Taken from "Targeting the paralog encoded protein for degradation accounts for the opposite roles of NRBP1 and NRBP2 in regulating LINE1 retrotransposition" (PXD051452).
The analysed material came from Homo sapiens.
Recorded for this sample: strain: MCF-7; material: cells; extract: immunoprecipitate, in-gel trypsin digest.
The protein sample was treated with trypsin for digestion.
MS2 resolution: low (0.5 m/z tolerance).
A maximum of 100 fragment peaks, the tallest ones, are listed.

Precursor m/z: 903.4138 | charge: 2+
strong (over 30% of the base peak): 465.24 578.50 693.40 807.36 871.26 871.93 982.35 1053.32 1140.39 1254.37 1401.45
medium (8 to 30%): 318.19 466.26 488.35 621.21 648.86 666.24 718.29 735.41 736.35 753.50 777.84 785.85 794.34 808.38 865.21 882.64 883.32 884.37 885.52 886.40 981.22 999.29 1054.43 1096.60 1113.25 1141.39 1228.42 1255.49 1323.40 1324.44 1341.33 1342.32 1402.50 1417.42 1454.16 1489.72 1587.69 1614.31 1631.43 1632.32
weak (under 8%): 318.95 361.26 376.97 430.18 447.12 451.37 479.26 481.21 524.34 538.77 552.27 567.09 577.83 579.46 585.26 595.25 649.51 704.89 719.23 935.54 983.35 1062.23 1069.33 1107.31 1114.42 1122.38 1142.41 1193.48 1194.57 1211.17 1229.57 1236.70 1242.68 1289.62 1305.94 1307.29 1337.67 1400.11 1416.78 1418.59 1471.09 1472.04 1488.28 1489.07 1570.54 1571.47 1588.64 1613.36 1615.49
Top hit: AM[+31.9898]GIM[+15.9949]NSFLNDIFER
Confidence: highly likely
Calculated monoisotopic mass: 1804.8124 Da; Precursor mass error: +0.4 ppm; Backbone bonds with an ion: 5 of 14; Measured neutral mass: 1804.813 Da
Peak labels:
376.97 a4
666.24 b6
883.32 b8-NH3
884.37 b8-NH3 iso1
1053.32 y8
1054.43 y8 iso1
1122.38 y9-H2O
1140.39 y9
1141.39 y9 iso1
1254.37 y10
1255.49 y10 iso1
1401.45 y11
1402.50 y11 iso1
1631.43 b14
1632.32 b14 iso1